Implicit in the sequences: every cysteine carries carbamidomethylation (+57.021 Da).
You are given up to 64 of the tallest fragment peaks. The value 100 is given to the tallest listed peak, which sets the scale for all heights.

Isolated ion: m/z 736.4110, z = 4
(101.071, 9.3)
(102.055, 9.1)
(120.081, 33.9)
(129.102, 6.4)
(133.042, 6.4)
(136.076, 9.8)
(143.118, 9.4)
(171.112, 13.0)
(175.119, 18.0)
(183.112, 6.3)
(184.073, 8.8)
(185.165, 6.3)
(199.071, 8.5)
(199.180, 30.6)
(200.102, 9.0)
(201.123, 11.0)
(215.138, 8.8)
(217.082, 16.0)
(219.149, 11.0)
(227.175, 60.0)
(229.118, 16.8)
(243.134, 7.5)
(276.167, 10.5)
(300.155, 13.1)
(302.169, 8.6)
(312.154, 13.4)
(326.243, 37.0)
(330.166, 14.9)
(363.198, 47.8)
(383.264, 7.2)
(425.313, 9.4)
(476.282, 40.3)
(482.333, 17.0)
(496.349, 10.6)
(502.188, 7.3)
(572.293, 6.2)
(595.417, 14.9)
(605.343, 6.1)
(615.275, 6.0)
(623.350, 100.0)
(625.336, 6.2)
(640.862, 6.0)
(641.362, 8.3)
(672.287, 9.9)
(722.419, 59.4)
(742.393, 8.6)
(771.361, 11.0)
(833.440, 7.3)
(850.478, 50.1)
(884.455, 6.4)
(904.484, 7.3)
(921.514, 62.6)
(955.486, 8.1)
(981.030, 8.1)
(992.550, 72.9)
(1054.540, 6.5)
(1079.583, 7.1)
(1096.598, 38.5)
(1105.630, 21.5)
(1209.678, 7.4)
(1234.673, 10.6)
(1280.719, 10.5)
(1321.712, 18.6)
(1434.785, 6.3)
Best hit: ILVVGLGNTGGDIAVELSEIAAQVFLSTR
Confidence: high
PTMs: none | Calculated mass: 2941.6124 Da | Precursor mass error: +0.8 ppm | Backbone bonds with an ion: 21 of 28 | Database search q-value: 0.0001 | Source protein: Dimethylaniline monooxygenase [N-oxide-forming] 4 (Fmo4, Q8VHG0) | Protein's organism: Mus musculus | Order not fixed by the main ion series: G7-D12, V15-E16
Ion assignments: 101.071 is Q immonium, 102.055 is E immonium, 120.081 is F immonium, 143.118 is int(GL-CO), 171.112 is int(GL), 175.119 is y(1), 183.112 is int(LS-H2O), 199.071 is int(SE-H2O), 199.180 is a(2), 200.102 is int(AQ), 201.123 is int(LS), 215.138 is int(EL-CO), 217.082 is int(SE), 227.175 is b(2), 229.118 is int(DI), 243.134 is int(EL), 276.167 is y(2), 300.155 is int(DIA), 302.169 is int(LST), 312.154 is int(ELS-H2O), 326.243 is b(3), 330.166 is int(ELS), 363.198 is y(3), 425.313 is b(4), 476.282 is y(4), 482.333 is b(5), 595.417 is b(6), 605.343 is y(5)-H2O, 623.350 is y(5), 722.419 is y(6), 850.478 is y(7), 904.484 is y(8)-NH3, 921.514 is y(8), 992.550 is y(9), 1096.598 is b(12), 1105.630 is y(10), 1209.678 is b(13), 1234.673 is y(11), 1280.719 is b(14), 1321.712 is y(12), 1434.785 is y(13)

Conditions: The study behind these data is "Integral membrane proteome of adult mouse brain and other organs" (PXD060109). Taxonomy: Mus musculus. Digestion protease: trypsin.